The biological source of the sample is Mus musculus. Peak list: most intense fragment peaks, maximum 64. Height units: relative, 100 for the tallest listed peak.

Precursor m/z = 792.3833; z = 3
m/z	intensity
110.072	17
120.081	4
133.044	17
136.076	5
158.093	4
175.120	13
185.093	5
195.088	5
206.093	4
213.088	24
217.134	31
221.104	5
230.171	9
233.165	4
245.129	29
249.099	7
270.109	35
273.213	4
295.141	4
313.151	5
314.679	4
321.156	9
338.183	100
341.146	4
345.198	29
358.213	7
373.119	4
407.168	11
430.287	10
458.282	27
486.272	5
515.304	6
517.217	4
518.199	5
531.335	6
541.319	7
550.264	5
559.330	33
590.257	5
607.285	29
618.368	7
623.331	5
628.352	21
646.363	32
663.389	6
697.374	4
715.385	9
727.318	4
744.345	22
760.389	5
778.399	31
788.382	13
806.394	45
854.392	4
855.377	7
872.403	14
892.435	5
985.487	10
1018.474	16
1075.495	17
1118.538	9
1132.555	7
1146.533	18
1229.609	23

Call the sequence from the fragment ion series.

With a charge of 3+, the precursor at m/z 792.3833 amounts to 2374.128 Da as a neutral molecule.

y fragments, read from the C-terminus, starting with one water and one proton (19.018):
y1 175.120: +156.102 = R
y2 338.183: +163.063 = Y
y4 550.264: +212.081 = a gap, perhaps D + P
y5 607.285: +57.021 = G
y6 744.345: +137.060 = H
y7 872.403: +128.058 = Q
y8 985.487: +113.084 = L/I
y9 1132.555: +147.068 = F
y10 1229.609: +97.054 = P
Intact peptide (MH+) less the final y ion: 1145.53 = a gap of unknown composition

b-ion series, N-terminus onward, starting at 1.007 (a proton):
b1 345.198: +344.191 = a gap consistent with D, after taking off the terminal +229.16
b2 458.282: +113.084 = L/I
b3 559.330: +101.048 = T
b4 646.363: +87.033 = S
b5 806.394: +160.031 = C(+57.02)
b7 1018.474: +212.080 = a gap, perhaps D + P
b8 1075.495: +57.021 = G
b9 1146.533: +71.038 = A

The steps fix (344.191 Da)LTSC[Carbamidomethyl](212.080 Da)GAPFLQHG(212.081 Da)YR, where a mass stands for residues that they leave open. Read L as L or I.

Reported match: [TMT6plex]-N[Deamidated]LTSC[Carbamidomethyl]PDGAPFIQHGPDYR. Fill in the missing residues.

344.191: [TMT6plex]-N[Deamidated], 344.190 by calculation
212.080: PD, 212.080 by calculation
212.081: PD, 212.080 by calculation
Calculated mass 2374.121 Da; observed 2374.128 Da.

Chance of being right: 99%
Peak labels:
mz,ion
110.072,immonium H
120.081,immonium F
133.044,immonium C(cam)
136.076,immonium Y
158.093,y1-NH3
175.120,y1
185.093,int PD-CO
195.088,int HG
213.088,int PD
217.134,int PF-CO
230.171,intact tag
245.129,int PF
270.109,int PDG
295.141,y5-H2O++
321.156,y2-NH3
338.183,y2
341.146,int PDGA
345.198,b1
358.213,int PFI
373.119,int C[Carbamidomethyl]PD
407.168,int HGPD
430.287,a2
458.282,b2
486.272,int PFIQ
531.335,a3
541.319,b3-H2O
550.264,y4
559.330,b3
590.257,y5-NH3
607.285,y5
618.368,a4
623.331,int PFIQH
628.352,b4-H2O
646.363,b4
727.318,y6-NH3
744.345,y6
778.399,a5
788.382,b5-H2O
806.394,b5
854.392,y7-H2O
855.377,y7-NH3
872.403,y7
985.487,y8
1018.474,b7
1075.495,b8
1118.538,a9
1132.555,y9
1146.533,b9
1229.609,y10